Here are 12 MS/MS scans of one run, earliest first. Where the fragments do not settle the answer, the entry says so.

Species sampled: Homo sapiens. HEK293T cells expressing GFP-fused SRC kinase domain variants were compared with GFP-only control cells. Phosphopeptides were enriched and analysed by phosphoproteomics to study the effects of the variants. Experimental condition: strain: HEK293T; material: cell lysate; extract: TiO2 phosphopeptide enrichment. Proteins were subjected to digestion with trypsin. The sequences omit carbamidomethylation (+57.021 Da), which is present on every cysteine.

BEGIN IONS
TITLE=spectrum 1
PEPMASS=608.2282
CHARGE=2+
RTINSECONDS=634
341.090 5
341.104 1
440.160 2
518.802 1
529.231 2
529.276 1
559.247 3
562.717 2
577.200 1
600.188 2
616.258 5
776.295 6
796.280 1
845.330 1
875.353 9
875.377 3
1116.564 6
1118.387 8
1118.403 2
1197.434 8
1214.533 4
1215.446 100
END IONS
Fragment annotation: nothing assigned
First choice: not identified

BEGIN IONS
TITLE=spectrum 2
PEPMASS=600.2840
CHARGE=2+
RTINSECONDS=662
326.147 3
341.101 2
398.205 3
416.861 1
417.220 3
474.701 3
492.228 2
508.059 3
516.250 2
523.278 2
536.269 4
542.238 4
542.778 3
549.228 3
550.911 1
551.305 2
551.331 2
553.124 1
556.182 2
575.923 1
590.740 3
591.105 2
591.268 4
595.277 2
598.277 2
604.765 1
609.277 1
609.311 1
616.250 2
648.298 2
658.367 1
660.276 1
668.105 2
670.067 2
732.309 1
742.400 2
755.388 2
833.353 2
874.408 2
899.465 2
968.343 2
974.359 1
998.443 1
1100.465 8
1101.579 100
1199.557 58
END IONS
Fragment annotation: nothing assigned
First choice: unidentified

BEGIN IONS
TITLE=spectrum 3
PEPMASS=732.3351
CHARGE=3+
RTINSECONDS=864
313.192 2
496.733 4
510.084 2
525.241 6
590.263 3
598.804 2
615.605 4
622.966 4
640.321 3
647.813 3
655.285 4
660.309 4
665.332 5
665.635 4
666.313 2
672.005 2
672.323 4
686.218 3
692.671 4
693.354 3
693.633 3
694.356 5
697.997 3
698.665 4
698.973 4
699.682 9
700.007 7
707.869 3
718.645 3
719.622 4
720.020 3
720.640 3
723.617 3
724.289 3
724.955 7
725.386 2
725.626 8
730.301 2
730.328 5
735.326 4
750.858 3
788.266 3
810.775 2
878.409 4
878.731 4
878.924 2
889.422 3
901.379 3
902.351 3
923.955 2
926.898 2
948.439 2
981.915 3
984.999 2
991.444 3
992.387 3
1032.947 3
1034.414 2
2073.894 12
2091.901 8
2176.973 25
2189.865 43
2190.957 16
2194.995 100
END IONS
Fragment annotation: nothing assigned
First choice: no confident match

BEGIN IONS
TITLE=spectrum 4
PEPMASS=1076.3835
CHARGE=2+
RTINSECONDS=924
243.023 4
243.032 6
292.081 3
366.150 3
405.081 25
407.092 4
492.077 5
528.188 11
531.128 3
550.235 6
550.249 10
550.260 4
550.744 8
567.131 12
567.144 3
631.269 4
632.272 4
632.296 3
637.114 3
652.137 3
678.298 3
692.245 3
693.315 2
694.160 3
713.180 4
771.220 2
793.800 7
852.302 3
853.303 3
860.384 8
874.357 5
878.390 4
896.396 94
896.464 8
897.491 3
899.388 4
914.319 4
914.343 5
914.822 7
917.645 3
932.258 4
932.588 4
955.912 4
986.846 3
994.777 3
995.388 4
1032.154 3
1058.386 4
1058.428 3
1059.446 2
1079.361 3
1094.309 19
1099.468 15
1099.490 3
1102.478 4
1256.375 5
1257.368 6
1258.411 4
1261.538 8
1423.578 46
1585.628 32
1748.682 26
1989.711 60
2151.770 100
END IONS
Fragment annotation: nothing assigned
First choice: not identified

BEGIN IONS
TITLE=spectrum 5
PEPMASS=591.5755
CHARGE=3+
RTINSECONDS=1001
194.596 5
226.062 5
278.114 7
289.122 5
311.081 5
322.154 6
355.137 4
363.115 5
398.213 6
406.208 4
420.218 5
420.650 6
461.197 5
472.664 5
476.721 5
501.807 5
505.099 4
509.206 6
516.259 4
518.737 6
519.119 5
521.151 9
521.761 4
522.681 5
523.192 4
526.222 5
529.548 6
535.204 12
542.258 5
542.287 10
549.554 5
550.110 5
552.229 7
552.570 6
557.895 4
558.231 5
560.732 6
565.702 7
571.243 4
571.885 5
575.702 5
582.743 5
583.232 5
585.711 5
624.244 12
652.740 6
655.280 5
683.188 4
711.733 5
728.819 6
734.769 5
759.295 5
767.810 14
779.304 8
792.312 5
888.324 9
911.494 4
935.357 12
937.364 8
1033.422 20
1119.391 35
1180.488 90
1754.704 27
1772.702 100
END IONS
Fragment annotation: nothing assigned
First choice: no reliable match

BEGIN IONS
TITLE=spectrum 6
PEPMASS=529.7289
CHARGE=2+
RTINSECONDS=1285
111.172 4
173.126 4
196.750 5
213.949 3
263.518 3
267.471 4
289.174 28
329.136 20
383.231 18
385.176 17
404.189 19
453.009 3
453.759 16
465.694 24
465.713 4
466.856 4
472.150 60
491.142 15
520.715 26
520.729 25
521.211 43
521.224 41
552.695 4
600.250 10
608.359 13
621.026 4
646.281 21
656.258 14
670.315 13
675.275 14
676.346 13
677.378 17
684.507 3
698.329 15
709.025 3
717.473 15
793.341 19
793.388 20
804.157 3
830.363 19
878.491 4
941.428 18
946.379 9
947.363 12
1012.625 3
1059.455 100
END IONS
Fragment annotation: nothing assigned
First choice: unknown

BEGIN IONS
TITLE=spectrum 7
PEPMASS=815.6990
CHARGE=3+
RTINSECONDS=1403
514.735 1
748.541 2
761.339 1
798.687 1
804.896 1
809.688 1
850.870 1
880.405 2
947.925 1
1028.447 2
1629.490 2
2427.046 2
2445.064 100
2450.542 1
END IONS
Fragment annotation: nothing assigned
First choice: no reliable match

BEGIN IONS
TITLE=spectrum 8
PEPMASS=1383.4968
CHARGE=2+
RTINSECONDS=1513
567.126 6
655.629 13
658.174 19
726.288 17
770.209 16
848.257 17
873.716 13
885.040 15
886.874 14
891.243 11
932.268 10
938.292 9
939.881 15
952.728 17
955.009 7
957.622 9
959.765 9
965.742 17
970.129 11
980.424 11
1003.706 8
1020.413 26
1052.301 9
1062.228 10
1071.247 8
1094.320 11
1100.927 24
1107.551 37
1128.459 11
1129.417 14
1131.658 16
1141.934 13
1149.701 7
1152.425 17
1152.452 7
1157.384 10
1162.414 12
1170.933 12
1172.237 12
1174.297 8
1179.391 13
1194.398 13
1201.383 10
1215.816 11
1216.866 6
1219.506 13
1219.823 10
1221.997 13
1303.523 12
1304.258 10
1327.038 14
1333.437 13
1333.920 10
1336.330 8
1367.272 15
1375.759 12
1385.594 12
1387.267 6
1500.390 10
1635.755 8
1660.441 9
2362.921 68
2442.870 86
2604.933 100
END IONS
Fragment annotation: nothing assigned
First choice: no reliable match

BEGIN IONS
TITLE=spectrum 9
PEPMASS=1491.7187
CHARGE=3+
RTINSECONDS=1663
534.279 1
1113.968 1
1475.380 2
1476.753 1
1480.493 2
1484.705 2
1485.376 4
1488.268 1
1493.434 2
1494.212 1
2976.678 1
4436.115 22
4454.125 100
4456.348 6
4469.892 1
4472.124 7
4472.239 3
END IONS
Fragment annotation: nothing assigned
First choice: no peptide assigned

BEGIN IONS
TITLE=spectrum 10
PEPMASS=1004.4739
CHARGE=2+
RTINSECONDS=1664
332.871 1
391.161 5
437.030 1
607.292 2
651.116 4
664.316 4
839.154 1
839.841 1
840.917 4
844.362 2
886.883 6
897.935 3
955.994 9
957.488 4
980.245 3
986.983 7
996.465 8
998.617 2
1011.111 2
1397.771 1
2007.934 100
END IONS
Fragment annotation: nothing assigned
First choice: not identified

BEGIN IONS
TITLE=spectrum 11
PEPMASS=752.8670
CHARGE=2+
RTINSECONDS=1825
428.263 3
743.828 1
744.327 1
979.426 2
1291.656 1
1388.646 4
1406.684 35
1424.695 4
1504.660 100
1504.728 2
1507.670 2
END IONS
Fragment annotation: nothing assigned
First choice: no peptide assigned

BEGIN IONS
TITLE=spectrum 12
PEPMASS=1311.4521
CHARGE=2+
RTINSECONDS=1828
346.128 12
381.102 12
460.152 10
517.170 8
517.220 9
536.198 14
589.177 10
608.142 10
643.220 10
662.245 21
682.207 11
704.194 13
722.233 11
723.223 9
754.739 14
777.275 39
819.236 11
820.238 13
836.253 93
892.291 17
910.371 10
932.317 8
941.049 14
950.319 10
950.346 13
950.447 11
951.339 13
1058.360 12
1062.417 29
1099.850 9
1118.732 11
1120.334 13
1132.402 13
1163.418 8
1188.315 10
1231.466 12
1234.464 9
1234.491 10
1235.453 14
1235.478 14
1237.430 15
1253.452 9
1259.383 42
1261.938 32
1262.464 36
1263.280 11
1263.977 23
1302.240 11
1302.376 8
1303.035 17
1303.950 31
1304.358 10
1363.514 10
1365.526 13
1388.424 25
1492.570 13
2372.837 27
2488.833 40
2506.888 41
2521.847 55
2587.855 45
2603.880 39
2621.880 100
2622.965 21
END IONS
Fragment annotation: nothing assigned
First choice: no peptide assigned